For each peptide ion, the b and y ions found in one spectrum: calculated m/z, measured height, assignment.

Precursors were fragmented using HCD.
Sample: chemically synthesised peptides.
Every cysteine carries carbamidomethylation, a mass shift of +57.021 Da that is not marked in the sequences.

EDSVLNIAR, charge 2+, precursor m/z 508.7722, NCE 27
175.119 : 6 = y(1)
245.077 : 10 = b(2)
246.156 : 16 = y(2)
293.687 : 2 = y(5)(2+)
332.109 : 7 = b(3)
343.221 : 1 = y(6)(2+)
359.240 : 14 = y(3)
431.177 : 3 = b(4)
473.283 : 57 = y(4)
586.367 : 100 = y(5)
685.436 : 12 = y(6)
772.468 : 29 = y(7)
887.495 : 4 = y(8)

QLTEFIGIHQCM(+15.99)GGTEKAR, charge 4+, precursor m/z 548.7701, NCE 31
175.119 : 10 = y(1)
187.629 : 1 = y(3)(2+)
242.150 : 12 = b(2)
246.156 : 9 = y(2)
252.150 : 1 = y(4)(2+)
302.674 : 2 = y(5)(2+)
331.185 : 2 = y(6)(2+)
343.198 : 2 = b(3)
359.696 : 5 = y(7)(2+)
374.251 : 19 = y(3)
430.861 : 24 = y(11)(3+)
433.213 : 2 = y(8)(2+)
468.555 : 6 = y(12)(3+)
487.563 : 38 = y(13)(3+)
503.294 : 19 = y(4)
513.229 : 9 = y(9)(2+)
525.257 : 37 = y(14)(3+)
574.280 : 47 = y(15)(3+)
577.258 : 16 = y(10)(2+)
604.341 : 14 = y(5)
617.294 : 6 = y(16)(3+)
619.309 : 2 = b(5)
645.788 : 56 = y(11)(2+)
650.977 : 9 = y(17)(3+)
661.363 : 10 = y(6)
702.330 : 9 = y(12)(2+)
718.384 : 24 = y(7)
730.840 : 100 = y(13)(2+)
787.382 : 34 = y(14)(2+)
860.917 : 35 = y(15)(2+)
925.438 : 2 = y(16)(2+)
1025.450 : 8 = y(9)
1153.509 : 6 = y(10)
1290.568 : 2 = y(11)

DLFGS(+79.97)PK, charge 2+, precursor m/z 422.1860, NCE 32
147.113 : 38 = y(1)
229.118 : 23 = b(2)
244.166 : 100 = y(2)
468.185 : 21 = y(4)
615.254 : 56 = y(5)

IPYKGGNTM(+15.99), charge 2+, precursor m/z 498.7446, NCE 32
166.053 : 60 = y(1)
211.144 : 6 = b(2)
267.101 : 14 = y(2)
442.203 : 100 = y(8)(2+)
495.187 : 7 = y(5)
623.282 : 22 = y(6)
730.388 : 4 = b(7)
786.345 : 40 = y(7)
831.436 : 7 = b(8)
883.398 : 47 = y(8)

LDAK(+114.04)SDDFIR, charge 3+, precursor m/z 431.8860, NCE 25
175.119 : 21 = y(1)
229.118 : 40 = b(2)
271.650 : 7 = b(4)(2+)
288.203 : 27 = y(2)
300.155 : 4 = b(3)
435.271 : 38 = y(3)
497.751 : 36 = y(7)(2+)
533.270 : 51 = y(8)(2+)
542.293 : 3 = b(4)
550.298 : 40 = y(4)
590.783 : 47 = y(9)(2+)
665.325 : 36 = y(5)
752.357 : 100 = y(6)
859.379 : 5 = b(7)
994.495 : 5 = y(7)
1006.448 : 4 = b(8)

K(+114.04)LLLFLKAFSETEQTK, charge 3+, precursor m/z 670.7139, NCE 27
147.113 : 5 = y(1)
248.160 : 6 = y(2)
356.229 : 20 = b(2)
376.219 : 3 = y(3)
469.313 : 18 = b(3)
485.826 : 2 = b(7)(2+)
505.262 : 4 = y(4)
520.748 : 2 = y(9)(2+)
521.345 : 17 = b(8)(2+)
582.397 : 10 = b(4)
584.796 : 17 = y(10)(2+)
594.879 : 7 = b(9)(2+)
606.309 : 12 = y(5)
638.395 : 4 = b(10)(2+)
641.338 : 11 = y(11)(2+)
714.872 : 23 = y(12)(2+)
729.466 : 13 = b(5)
735.352 : 10 = y(6)
771.414 : 50 = y(13)(2+)
817.961 : 3 = b(13)(2+)
822.384 : 36 = y(7)
827.956 : 100 = y(14)(2+)
842.550 : 27 = b(6)
884.498 : 21 = y(15)(2+)
969.452 : 34 = y(8)
1040.490 : 40 = y(9)
1168.584 : 7 = y(10)

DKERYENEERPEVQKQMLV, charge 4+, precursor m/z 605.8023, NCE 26
118.086 : 33 = y(1)
231.170 : 33 = y(2)
687.000 : 33 = b(16)(3+)
726.360 : 100 = y(17)(3+)
730.680 : 33 = b(17)(3+)
768.374 : 33 = b(18)(3+)
769.058 : 17 = y(18)(3+)
901.919 : 17 = b(14)(2+)

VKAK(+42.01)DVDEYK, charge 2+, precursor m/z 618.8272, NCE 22
147.113 : 10 = y(1)
228.171 : 38 = b(2)
299.208 : 6 = b(3)
310.176 : 44 = y(2)
439.219 : 20 = y(3)
469.313 : 7 = b(4)
505.245 : 1 = y(8)(2+)
545.774 : 2 = b(9)(2+)
554.246 : 6 = y(4)
569.293 : 44 = y(9)(2+)
584.340 : 15 = b(5)
653.314 : 15 = y(5)
683.409 : 4 = b(6)
768.341 : 15 = y(6)
798.436 : 23 = b(7)
927.478 : 44 = b(8)
938.447 : 15 = y(7)
1009.484 : 100 = y(8)
1090.542 : 15 = b(9)